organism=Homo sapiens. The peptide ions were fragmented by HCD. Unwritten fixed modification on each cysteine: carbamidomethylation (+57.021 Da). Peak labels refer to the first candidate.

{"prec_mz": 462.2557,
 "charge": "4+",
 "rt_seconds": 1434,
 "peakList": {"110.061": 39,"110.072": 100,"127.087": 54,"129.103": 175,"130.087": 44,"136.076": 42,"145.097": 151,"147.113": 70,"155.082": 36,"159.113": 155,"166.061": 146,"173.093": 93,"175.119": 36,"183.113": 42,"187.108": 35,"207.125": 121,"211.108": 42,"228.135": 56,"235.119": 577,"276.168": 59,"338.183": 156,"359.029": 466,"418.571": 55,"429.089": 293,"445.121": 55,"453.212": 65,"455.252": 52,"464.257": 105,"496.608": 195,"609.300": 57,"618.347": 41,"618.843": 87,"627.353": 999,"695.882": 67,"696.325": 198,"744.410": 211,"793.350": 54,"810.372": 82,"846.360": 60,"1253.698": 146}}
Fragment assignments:
mz,ion
110.072,immonium H
129.103,y1-H2O
130.087,y1-NH3
145.097,a2
147.113,y1
155.082,b2-H2O
159.113,int. SV-CO
173.093,b2
187.108,int. SV
207.125,int. PH-CO
228.135,int. LN
235.119,int. PH
418.571,y11(3+)
464.257,y12(3+)
496.608,y13(3+)
618.347,y11-H2O(2+)
618.843,y11-NH3(2+)
627.353,y11(2+)
695.882,y12(2+)
744.410,y13(2+)
1253.698,y11
Sequence: ATSVPHPVSRPLNNTQK - 0.90
Elemental formula: C79H132N26O25
Intensity explained: 64%
Taxon: Homo sapiens